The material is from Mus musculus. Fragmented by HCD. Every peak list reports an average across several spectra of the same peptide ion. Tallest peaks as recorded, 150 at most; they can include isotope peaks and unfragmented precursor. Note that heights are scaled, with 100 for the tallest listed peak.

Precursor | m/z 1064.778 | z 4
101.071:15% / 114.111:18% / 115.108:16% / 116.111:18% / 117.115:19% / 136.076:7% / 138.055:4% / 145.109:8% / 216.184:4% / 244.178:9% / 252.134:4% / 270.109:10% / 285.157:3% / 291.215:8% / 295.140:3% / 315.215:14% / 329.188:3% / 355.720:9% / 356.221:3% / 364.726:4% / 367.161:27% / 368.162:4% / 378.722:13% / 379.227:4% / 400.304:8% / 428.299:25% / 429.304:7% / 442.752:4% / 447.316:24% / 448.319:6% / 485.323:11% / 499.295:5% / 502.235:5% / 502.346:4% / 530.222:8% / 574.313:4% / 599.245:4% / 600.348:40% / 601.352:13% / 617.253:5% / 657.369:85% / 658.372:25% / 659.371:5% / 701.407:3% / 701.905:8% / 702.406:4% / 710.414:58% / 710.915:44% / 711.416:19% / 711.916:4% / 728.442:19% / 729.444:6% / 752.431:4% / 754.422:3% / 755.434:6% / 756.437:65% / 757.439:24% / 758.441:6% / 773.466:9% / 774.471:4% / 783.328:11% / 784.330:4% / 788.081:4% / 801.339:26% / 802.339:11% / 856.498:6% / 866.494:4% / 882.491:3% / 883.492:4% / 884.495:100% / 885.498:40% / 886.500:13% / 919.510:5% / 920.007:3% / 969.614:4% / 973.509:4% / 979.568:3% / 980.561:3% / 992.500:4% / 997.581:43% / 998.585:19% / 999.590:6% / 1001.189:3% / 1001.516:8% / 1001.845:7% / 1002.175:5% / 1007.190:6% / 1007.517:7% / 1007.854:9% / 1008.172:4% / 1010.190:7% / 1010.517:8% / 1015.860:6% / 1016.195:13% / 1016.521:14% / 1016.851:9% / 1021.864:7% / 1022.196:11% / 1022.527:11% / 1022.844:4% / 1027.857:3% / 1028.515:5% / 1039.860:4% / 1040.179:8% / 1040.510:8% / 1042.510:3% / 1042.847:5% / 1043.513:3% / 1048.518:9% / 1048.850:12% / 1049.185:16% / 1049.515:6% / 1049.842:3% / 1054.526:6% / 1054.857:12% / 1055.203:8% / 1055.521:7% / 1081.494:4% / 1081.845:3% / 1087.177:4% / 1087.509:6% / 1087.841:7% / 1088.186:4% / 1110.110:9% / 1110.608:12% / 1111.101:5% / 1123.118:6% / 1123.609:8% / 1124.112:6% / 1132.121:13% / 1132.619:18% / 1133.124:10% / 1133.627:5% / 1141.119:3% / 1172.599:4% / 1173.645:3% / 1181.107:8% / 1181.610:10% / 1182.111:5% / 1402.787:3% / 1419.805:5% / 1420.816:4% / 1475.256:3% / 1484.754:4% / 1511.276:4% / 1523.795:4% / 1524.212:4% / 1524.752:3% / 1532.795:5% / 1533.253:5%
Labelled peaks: 884.50 -> b8; 657.37 -> b6; 756.44 -> b7; 710.41 -> y11²⁺; 710.92 -> y11²⁺ 13C; 997.58 -> b9; 885.50 -> b8 13C; 600.35 -> b5; 367.16 -> internal-PPGD; 658.37 -> b6 13C; 428.30 -> b3; 447.32 -> y2; 757.44 -> b7 13C; 998.59 -> b9 13C; 711.42 -> y11²⁺ 13C2; 728.44 -> a7; 117.12 -> reporter ion; 116.11 -> reporter ion; 114.11 -> reporter ion; 1132.62 -> y20-H3PO4²⁺ 13C; 115.11 -> reporter ion; 101.07 -> Q immonium; 315.22 -> b2; 886.50 -> b8 13C2; 1132.12 -> y20-H3PO4²⁺; 601.35 -> b5 13C; 485.32 -> b4; 1133.12 -> y20-H3PO4²⁺ 13C2; 1181.61 -> y20²⁺ 13C; 270.11 -> internal-PGD; 244.18 -> b1; 291.22 -> y1; 145.11 -> whole tag; 400.30 -> a3; 530.22 -> internal-PPGDY; 701.91 -> y11-NH3²⁺; 1181.11 -> y20²⁺; 1087.84 -> y28³⁺ 13C2; 136.08 -> Y immonium; 429.30 -> y2-H2O; 999.59 -> b9 13C2; 856.50 -> a8; 729.44 -> a7 13C; 448.32 -> y2 13C; 1087.51 -> y28³⁺ 13C; 758.44 -> b7 13C2; 617.25 -> internal-PPGDYS; 659.37 -> b6 13C2; 1133.63 -> y20-H3PO4²⁺ 13C3; 919.51 -> y15-H3PO4²⁺; 1182.11 -> y20²⁺ 13C2; 216.18 -> a1; 711.92 -> y11²⁺ 13C3; 1087.18 -> y28³⁺; 1172.60 -> y20-NH3²⁺; 702.41 -> y11-NH3²⁺ 13C; 1524.21 -> y26-H2O²⁺; 368.16 -> internal-PPGD 13C; 1088.19 -> y28³⁺ 13C3; 252.13 -> internal-PPG; 866.49 -> b8-H2O; 701.41 -> y11-H2O²⁺; 285.16 -> internal-GVQ; 980.56 -> b9-NH3; 920.01 -> y15-H3PO4²⁺ 13C; 1402.79 -> y11-NH3; 329.19 -> internal-GGTL; 979.57 -> b9-H2O
Ranked matches: {"(+144.10)-VALGDGVQLPPGDYSTT(+79.97)PGGTLFSTT(+79.97)PGGTRIIYDRK(+144.10)": 0.50, "(+144.10)-VALGDGVQLPPGDYS(+79.97)TTPGGTLFSTT(+79.97)PGGTRIIYDRK(+144.10)": 0.20, "(+144.10)-VALGDGVQLPPGDYSTT(+79.97)PGGTLFS(+79.97)TTPGGTRIIYDRK(+144.10)": 0.10, "(+144.10)-VALGDGVQLPPGDYST(+79.97)TPGGTLFSTT(+79.97)PGGTRIIYDRK(+144.10)": 0.05}
The doubt is over which residue is modified.
Source protein: Eukaryotic translation initiation factor 4E-binding protein 1 (Eif4ebp1, Q60876)